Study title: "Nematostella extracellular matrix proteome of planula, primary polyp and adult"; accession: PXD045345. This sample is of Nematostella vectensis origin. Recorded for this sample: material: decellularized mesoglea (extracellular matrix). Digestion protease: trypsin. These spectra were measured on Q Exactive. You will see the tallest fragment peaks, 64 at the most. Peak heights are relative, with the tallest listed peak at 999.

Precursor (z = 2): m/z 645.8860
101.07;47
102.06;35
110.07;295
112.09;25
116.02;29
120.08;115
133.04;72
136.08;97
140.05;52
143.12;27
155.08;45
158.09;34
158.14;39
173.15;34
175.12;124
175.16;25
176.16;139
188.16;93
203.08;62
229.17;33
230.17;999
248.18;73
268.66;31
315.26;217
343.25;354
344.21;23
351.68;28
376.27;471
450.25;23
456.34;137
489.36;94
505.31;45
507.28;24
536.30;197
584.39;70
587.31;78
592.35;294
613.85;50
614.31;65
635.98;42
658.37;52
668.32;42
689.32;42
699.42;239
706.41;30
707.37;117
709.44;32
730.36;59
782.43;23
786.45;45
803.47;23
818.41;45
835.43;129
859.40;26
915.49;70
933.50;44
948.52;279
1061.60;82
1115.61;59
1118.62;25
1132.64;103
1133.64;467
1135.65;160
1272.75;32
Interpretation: [+229.1629]-ILQDSEK[+229.1629]
Confidence: 0.50
Other candidates: [+229.1629]-LIQDSEK[+229.1629] (confidence 0.50)
Mass alone cannot separate the I and L versions.
Labelled peaks for the leading candidate: 376.27 -> y1+, 505.31 -> y2+, 592.35 -> y3+, 707.37 -> y4+, 835.43 -> y5+, 948.52 -> y6+, 343.25 -> b1+, 456.34 -> b2+, 584.39 -> b3+, 699.42 -> b4+, 786.45 -> b5+, 915.49 -> b6+, 818.41 -> y5-NH3+, 315.26 -> a1+, 101.07 -> imm(Q), 102.06 -> imm(E), 230.17 -> cleaved tag